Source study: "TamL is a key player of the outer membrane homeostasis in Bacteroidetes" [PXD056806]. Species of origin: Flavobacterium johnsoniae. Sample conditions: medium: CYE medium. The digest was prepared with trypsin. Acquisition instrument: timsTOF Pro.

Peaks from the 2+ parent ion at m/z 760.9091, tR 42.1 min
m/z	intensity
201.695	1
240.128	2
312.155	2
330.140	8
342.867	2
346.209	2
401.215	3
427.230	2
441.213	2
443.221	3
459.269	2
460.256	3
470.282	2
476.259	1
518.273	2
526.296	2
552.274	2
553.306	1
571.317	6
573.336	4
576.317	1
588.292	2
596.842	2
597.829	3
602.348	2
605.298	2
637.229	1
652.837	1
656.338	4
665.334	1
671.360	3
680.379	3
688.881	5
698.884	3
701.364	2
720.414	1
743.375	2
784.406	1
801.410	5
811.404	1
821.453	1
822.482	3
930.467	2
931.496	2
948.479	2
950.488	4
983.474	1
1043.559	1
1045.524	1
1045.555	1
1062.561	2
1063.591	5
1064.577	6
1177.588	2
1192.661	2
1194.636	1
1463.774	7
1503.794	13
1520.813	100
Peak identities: 330.140 [b4], 346.209 [y3], 401.215 [b8(2+)], 427.230 [int. INQA], 441.213 [b5-17], 443.221 [y4-17], 460.256 [y4], 553.306 [b6-18], 571.317 [b6], 573.336 [y5], 680.379 [y12-17(2+)], 688.881 [y12(2+)], 720.414 [y6], 801.410 [b8], 821.453 [y7], 930.467 [b9-18], 948.479 [b9], 950.488 [y8], 1043.559 [b10-18], 1045.555 [y9-18], 1063.591 [y9], 1463.774 [y13], 1520.813 [precursor]
Assignment: GSGQKLETFINQAK
Chance of being right: 0.99
Theoretical neutral mass: 1519.7995 Da | Precursor mass error: +2.8 ppm | Matched intensity: 67% | Backbone bonds with an ion: 10 of 13 | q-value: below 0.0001 | Observed mass: 1519.804 Da